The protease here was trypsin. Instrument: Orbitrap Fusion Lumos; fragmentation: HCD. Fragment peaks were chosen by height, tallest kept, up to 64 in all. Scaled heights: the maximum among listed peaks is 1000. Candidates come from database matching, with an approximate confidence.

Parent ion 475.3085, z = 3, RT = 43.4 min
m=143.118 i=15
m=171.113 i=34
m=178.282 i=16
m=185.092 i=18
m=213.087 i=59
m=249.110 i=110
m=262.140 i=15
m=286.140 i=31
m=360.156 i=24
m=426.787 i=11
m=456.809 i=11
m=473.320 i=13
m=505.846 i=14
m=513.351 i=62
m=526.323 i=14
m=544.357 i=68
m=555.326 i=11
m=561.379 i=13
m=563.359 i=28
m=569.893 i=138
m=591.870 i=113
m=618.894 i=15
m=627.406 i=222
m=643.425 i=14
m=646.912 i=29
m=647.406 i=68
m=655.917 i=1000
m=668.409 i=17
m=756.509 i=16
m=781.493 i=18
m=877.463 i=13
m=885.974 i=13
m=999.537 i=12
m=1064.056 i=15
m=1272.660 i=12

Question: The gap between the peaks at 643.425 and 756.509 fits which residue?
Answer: A residue mass of 113.084, that of leucine or isoleucine (L/I), matches the observed gap of 113.084.

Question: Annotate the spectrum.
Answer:
ion	m/z
a2	143.118
b2	171.113
b3	286.140
y8++	456.809
y4	473.320
y9++	513.351
y5	544.357
y10-NH3++	561.379
y10++	569.893
y11-NH3++	618.894
y11++	627.406
y6	643.425
y12-H2O++	646.912
y12-NH3++	647.406
y12++	655.917
b6	668.409
y7	756.509
b7	781.493

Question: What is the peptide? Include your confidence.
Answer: IGDILRLVAGRIK (99%)

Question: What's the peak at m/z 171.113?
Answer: The annotation at m/z 171.113 is b2, which stands for the first 2 residues (IG), charge 1+.

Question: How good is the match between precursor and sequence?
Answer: The error is +0.1 ppm relative to the theoretical m/z of 475.3084.